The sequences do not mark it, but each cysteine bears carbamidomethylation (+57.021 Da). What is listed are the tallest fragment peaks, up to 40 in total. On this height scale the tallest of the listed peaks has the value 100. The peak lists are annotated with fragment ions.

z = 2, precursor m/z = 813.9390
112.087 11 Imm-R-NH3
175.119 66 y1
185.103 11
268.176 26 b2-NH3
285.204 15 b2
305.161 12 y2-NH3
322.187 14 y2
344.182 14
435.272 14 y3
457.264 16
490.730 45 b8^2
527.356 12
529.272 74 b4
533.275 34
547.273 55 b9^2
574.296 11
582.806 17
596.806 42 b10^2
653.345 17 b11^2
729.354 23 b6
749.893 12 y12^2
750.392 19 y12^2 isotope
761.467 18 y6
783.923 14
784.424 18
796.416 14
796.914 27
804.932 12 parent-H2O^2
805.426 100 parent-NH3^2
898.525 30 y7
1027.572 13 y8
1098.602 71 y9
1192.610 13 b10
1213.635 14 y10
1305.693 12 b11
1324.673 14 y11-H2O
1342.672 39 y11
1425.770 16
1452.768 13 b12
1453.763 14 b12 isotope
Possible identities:
- KREDAEHNLVLFR (99%)
PTMs: none | Elemental formula: C71H115N23O21 | Precursor error: -0.2 ppm | Matched intensity: 80% | Organism: Homo sapiens | Measured neutral mass: 1625.863 Da | Order taken from the database: none

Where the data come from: The sample analysed here came from Homo sapiens. Conditions of this sample: clinical group: histologically normal; time: adult; material: colon; extract: basic reversed-phase peptide fractionation; method: basic reversed-phase fractionation, LTQ Orbitrap Elite; fraction: 13. Protein cleavage by trypsin. MS2 fragmentation method: HCD.